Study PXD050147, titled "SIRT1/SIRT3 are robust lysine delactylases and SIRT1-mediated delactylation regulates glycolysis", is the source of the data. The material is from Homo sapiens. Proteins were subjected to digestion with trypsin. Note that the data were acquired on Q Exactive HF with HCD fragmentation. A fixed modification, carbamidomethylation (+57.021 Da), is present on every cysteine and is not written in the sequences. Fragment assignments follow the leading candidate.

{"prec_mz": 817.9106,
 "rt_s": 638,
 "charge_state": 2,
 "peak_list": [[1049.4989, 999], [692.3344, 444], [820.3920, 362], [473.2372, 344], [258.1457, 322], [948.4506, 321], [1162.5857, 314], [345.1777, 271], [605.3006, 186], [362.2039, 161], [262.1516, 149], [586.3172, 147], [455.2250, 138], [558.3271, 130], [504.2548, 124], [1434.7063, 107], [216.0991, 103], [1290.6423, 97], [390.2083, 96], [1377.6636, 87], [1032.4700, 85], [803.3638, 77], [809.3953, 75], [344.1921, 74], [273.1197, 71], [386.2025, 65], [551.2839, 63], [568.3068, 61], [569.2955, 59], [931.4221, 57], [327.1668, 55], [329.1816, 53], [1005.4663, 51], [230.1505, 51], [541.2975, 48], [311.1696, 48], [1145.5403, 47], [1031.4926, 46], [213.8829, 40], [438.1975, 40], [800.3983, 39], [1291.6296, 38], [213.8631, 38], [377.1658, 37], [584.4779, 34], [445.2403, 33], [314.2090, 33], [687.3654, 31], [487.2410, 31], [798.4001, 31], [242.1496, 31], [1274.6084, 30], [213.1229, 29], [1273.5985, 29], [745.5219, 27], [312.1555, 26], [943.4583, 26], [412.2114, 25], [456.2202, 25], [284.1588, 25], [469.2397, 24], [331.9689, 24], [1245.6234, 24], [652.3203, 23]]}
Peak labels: y2 +SR at 262.15 | y3 +Q at 390.21 | y4 +N at 504.25 | y5 +T at 605.30 | y6 +S at 692.33 | y7 +Q at 820.39 | y8 +Q at 948.45 | y9 +T at 1049.50 | y10 +I at 1162.59 | y11 +Q at 1290.64 | y12 +S at 1377.66 | y13 +G at 1434.71 | b2 +K[+72.0211]G at 258.15 | b3 +S at 345.18 | b4 +Q at 473.24 | b5 +I at 586.32 | b6 +T at 687.37 | y7-NH3 at 803.36 | y8-NH3 at 931.42 | y9-H2O at 1031.49 | y9-NH3 at 1032.47 | b3-H2O at 327.17 | b4-H2O at 455.23 | b5-H2O at 568.31 | b5-NH3 at 569.30 | b7-NH3 at 798.40 | a2 at 230.15 | a4 at 445.24 | a5 at 558.33 | p-NH3^2+ at 809.40 | internal SQ at 216.10 | internal QI at 242.15 | internal GSQ at 273.12 | internal SQI-H2O at 311.17 | internal SQI at 329.18 | internal GSQI at 386.20
Assignment: K[+72.0211]GSQITQQSTNQSR
Confidence: 90%
PTMs: lactylation on K1
Molecular formula: C64H111N23O27
Mass error: +2.9 ppm
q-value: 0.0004
Neutral mass: 1633.807 Da